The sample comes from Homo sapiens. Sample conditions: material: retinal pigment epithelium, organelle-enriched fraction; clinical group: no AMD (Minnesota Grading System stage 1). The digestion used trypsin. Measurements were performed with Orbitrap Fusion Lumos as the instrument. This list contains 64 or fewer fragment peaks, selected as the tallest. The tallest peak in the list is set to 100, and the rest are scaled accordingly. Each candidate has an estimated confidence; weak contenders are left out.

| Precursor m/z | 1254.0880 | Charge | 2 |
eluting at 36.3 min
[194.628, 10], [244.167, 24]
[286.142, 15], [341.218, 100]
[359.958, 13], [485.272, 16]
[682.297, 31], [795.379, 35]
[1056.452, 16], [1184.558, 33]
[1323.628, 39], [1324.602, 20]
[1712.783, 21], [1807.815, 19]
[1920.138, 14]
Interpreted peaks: y2 244.167 | y3 341.218 | y5 485.272 | y13 1323.628 | y16 1712.783 | b3 286.142 | b6 682.297 | b7 795.379 | b9 1056.452 | b10 1184.558 | b15 1807.815
Match: VGEVC[+57.0215]HITC[+57.0215]KPEYAYGSAGSPPK
Est. probability: 0.90
Next best: -
Modifications: carbamidomethylation on C5 and carbamidomethylation on C9 | Elemental formula: C109H167N29O35S2 | Error: -0.3 ppm | Explained intensity: 86% | Bond coverage: 9 of 22 | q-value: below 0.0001 | Source protein: Peptidyl-prolyl cis-trans isomerase FKBP4 (FKBP4, Q02790) | Residues: 99-121 | Taxon: Homo sapiens | Residues whose order the peaks leave open: V1-E3, V4-H6, T8-C9, P11-Y15, G16-A18, G19-S20, P22-K23